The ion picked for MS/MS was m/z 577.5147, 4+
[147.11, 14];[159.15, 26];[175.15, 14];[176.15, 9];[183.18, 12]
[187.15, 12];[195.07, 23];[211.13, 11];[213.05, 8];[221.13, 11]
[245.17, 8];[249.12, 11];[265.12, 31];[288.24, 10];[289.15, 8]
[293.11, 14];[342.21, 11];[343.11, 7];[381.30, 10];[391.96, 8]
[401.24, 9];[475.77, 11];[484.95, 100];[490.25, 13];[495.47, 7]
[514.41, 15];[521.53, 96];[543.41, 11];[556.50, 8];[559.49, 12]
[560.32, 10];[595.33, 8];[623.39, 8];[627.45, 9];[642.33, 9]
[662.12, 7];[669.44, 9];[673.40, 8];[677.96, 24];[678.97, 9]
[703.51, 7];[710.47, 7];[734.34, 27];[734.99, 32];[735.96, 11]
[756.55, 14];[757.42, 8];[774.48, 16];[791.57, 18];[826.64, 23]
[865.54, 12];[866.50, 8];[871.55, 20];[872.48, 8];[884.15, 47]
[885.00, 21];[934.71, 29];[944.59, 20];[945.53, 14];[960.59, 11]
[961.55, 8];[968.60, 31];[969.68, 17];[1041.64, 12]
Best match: YEFTDALLC(nem)HDDELEGRR
Reliability: 0.99
Could also be: n/a
Theoretical neutral mass: 2306.0274 Da
Mass error: +1.0 ppm
Cleavages seen: 9 of 17
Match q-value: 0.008
Precursor neutral mass: 2306.030 Da
Order not fixed by the main ion series: Y1-E2, A6-L7, C9-H10, D11-E15, G16-R17
Annotation: y1 at 175.15, y8++ at 495.47, y10++ at 677.96, y11++ at 734.34, y13++ at 826.64, y14++ at 884.15, y15++ at 934.71, y15+++ at 623.39, b2 at 293.11, b15++ at 960.59, a2 at 265.12

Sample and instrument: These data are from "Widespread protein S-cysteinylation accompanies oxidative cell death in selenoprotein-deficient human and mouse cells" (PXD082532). Species listed for the study: Homo sapiens and Mus musculus. Conditions of this sample: extract: in-gel tryptic digest. Proteolytic enzyme: trypsin. Instrument: Orbitrap Fusion Lumos, HCD. The fragment scans are low resolution (about ±0.5 m/z).